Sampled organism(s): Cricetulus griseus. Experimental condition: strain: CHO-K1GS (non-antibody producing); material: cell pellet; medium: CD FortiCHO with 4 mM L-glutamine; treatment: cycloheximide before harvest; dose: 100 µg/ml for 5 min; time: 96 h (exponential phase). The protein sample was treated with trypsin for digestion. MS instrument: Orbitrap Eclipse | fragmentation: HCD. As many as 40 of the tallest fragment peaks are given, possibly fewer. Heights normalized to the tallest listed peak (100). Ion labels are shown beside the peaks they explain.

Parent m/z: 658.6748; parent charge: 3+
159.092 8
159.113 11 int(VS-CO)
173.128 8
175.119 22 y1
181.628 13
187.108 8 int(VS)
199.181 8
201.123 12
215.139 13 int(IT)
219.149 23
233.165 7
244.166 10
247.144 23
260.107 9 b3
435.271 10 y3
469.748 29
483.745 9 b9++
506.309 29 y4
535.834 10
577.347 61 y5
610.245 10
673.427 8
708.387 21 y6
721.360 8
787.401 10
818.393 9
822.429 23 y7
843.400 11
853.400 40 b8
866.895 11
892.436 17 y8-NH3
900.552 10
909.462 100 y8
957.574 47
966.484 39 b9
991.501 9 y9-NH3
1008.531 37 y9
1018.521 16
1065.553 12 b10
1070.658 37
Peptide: GAMITHQNIVSNMAAFLR
Estimated confidence: very strong
Modifications: none
Elemental formula: C85H140N26O24S2
Intensity explained: 59%
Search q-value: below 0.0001
Precursor neutral mass: 1973.003 Da